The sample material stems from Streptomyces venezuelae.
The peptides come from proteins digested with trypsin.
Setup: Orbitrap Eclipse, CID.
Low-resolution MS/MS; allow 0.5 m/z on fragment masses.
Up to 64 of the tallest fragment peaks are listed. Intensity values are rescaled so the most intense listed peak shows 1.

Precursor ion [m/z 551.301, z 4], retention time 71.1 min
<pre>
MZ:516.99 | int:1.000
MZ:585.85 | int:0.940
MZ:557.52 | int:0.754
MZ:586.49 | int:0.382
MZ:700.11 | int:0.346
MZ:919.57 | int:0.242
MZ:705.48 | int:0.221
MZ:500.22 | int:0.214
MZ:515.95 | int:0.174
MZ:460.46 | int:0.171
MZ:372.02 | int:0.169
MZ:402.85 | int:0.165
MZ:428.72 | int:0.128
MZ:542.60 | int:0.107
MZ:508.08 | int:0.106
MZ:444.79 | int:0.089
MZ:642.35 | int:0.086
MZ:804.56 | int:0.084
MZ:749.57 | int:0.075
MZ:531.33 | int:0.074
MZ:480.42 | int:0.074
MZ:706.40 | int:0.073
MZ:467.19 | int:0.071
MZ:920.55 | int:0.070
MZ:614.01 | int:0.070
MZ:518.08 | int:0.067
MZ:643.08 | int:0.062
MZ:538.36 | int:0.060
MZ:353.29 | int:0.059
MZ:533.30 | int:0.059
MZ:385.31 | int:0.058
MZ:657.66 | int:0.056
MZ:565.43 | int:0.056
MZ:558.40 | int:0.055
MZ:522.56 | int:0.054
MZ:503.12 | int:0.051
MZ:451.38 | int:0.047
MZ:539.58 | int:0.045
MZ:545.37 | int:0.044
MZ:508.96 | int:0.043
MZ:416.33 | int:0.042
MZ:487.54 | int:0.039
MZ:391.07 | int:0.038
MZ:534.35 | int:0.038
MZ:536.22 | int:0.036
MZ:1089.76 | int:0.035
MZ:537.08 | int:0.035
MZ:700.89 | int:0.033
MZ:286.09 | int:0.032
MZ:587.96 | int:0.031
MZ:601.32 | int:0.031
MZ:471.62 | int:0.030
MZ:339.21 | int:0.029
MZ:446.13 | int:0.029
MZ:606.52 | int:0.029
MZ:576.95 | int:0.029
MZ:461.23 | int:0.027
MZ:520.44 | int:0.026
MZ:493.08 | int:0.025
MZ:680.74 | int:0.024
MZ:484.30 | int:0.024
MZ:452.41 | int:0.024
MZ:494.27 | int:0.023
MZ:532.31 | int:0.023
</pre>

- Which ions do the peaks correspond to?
  - y1, 451.38
- y3, 565.43
- y6(2+), 444.79
- y9(2+), 557.52
- y9(3+), 372.02
- y10(2+), 585.85
- y11(2+), 642.35
- y11(3+), 428.72
- y12(2+), 700.11
- y13(2+), 749.57
- b2, 606.52
- b3, 705.48
- b4, 804.56
- b4(2+), 402.85
- b5, 919.57
- b5(2+), 460.46
- b6(2+), 516.99
- b7, 1089.76
- y13(3+) or y8-18(2+), 500.22
- b3 iso1, 706.40
- b5 iso1, 920.55

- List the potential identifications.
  {"[TMTpro]-DWVVDIGPGAGEHGGK[TMTpro]": 0.99}

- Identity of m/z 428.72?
  m/z 428.72: y11(3+), the last 11 residues (IGPGAGEHGGK), charge 3+.

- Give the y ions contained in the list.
  y1, y3, y6, y9, y10, y11, y12 and y13.

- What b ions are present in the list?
  b2, b3, b4, b5, b6 and b7.

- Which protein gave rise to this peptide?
  UvrABC system protein A (uvrA, A0A5P2C2U0), residues 560 to 575.